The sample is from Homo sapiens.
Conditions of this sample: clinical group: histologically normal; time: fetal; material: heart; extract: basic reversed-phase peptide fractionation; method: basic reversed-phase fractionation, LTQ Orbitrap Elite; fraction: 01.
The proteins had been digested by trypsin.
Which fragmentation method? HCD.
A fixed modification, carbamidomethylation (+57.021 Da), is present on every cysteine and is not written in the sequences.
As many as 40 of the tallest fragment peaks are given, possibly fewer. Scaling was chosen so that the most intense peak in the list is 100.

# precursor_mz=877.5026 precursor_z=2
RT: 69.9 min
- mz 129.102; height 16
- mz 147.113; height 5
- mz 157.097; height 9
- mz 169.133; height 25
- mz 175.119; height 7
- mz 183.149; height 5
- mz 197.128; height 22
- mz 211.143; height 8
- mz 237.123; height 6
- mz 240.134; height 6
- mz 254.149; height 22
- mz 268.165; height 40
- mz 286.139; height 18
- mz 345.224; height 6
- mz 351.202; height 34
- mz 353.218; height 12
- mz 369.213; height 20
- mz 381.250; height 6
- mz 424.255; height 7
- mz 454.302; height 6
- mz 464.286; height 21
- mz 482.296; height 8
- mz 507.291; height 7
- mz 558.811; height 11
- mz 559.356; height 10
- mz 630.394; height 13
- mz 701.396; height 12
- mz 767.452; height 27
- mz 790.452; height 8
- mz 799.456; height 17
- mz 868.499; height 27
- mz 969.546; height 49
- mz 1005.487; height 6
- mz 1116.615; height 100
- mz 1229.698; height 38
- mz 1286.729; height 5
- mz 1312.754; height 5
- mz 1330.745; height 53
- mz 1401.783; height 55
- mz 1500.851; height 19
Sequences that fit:
1. [Carbamyl]-LPVATIFTTHATLLGR - 0.99
Modifications: carbamylation on the N-terminus
Molecular formula: C80H132N22O22
Theoretical neutral mass: 1752.9887 Da
Precursor error: +1.1 ppm
Intensity explained: 83%
From protein: Glycogen [starch] synthase, muscle (GYS1, P13807)
Location: 196-211
Taxon: Homo sapiens
Measured neutral mass: 1752.991 Da
Residues the ladder does not order: T12-L13, L14-G15
Fragment assignments:
| m/z | ion |
|---|---|
| 175.119 | y1 |
| 345.224 | y3 |
| 559.356 | y5 |
| 630.394 | y6 |
| 767.452 | y7 |
| 868.499 | y8 |
| 969.546 | y9 |
| 1116.615 | y10 |
| 558.811 | y10^2 |
| 1229.698 | y11 |
| 1330.745 | y12 |
| 1401.783 | y13 |
| 701.396 | y13^2 |
| 1500.851 | y14 |
| 799.456 | y15^2 |
| 157.097 | b1 |
| 254.149 | b2 |
| 353.218 | b3 |
| 424.255 | b4 |
| 790.452 | b15^2 |
| 507.291 | b5-H2O |
| 129.102 | a1 |
| 169.133 | PV-CO internal |
| 197.128 | PV internal |
| 268.165 | PVA internal |
| 369.213 | PVAT internal |
| 482.296 | PVATI internal |